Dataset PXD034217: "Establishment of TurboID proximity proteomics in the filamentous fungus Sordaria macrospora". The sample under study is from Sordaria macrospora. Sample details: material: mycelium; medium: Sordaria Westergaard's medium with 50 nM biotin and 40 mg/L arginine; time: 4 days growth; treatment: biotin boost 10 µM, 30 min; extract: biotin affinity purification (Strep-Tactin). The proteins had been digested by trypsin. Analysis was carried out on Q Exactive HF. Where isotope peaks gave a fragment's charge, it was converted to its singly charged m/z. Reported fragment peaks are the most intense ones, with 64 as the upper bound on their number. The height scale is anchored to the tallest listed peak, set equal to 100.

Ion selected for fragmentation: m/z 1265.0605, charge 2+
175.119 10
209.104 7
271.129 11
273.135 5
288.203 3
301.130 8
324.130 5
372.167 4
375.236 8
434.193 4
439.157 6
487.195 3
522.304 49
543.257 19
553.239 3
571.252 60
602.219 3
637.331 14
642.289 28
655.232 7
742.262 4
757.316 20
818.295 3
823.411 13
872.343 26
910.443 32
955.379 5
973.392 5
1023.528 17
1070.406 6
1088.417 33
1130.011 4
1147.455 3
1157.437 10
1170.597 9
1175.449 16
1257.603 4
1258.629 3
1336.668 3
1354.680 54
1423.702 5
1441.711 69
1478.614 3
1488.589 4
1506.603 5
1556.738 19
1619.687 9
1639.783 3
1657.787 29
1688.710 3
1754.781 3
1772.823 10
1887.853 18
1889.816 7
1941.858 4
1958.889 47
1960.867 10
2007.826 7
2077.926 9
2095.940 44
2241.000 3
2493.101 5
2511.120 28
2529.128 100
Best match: (+27.99)-IEYHADDTDSPSFLSWDFSLR [85%] / something unlisted [15%]
Formula: C114H157N27O39; Calculated monoisotopic mass: 2528.1132 Da; Intensity explained: 92%; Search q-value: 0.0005; From protein: Biotin carboxylase (SMACR_09567, A0A8S8ZG96); Location: 1112-1132; Measured neutral mass: 2528.106 Da; Order taken from the database: I1-E2, P11-S12
Peak labels:
precursor 2529.128
y12 1441.711
b4 571.252
y11 1354.680
y4 522.304
y17 1958.889
y18 2095.940
b9 1088.417
y7 910.443
y14 1657.787
b5 642.289
b7 872.343
b6 757.316
a4 543.257
y13 1556.738
y16 1887.853
y8 1023.528
b10 1175.449
y5 637.331
y6 823.411
b2 271.129
b10-H2O 1157.437
y15 1772.823
y1 175.119
b14 1619.687
y18-H2O 2077.926
y9 1170.597
int. YH 301.130
y3 375.236
int. HA 209.104
b17 2007.826
int. HADD 439.157
b9-H2O 1070.406
b8 973.392
int. YH-CO 273.135
b13 1506.603
b8-H2O 955.379
int. HAD 324.130
y12-H2O 1423.702
y19++ 1130.011
b13-H2O 1488.589
int. YHA 372.167
y17-NH3 1941.858
b3 434.193
b15-H2O 1688.710
y2 288.203
a10 1147.455
y19-H2O 2241.000
y14-H2O 1639.783
int. YHAD 487.195
b4-H2O 553.239
a13 1478.614
y11-H2O 1336.668